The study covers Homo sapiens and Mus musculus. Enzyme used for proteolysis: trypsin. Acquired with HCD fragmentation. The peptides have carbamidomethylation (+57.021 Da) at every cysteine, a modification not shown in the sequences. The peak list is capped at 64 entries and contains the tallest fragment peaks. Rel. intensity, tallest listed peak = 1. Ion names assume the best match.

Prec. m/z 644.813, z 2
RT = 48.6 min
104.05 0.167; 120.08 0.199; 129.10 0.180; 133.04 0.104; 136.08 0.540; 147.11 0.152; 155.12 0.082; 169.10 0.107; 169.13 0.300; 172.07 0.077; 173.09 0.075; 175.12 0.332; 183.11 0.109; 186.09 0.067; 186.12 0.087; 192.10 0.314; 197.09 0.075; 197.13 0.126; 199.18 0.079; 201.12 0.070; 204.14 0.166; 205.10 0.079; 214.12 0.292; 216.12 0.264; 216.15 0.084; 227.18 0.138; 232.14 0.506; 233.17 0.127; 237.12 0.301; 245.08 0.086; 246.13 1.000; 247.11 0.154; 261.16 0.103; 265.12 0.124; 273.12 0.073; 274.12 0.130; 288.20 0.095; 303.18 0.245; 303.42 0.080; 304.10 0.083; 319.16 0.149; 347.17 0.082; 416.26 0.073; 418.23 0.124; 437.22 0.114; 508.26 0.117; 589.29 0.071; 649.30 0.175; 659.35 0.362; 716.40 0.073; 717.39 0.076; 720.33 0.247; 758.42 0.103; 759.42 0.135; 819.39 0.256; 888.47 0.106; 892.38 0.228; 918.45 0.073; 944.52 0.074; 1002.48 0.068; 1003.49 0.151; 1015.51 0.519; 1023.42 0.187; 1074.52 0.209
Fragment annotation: {"175.12": "y1 +R", "232.14": "y2 +G", "347.17": "y3 +N[Deamidated]", "589.29": "y5 +LE", "819.39": "y7 +TE", "918.45": "y8 +V", "1015.51": "y9 +P", "508.26": "y9++", "274.12": "b2 +CL", "133.04": "a1", "246.13": "a2"}
Putative IDs:
1) CLPVTELEN[Deamidated]GR: 0.99
Theoretical neutral mass: 1287.6129 Da; Backbone bonds with an ion: 7 of 10; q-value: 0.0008; Protein's organism: Mus musculus; Order taken from the database: C1-L2, T5-E6, L7-E8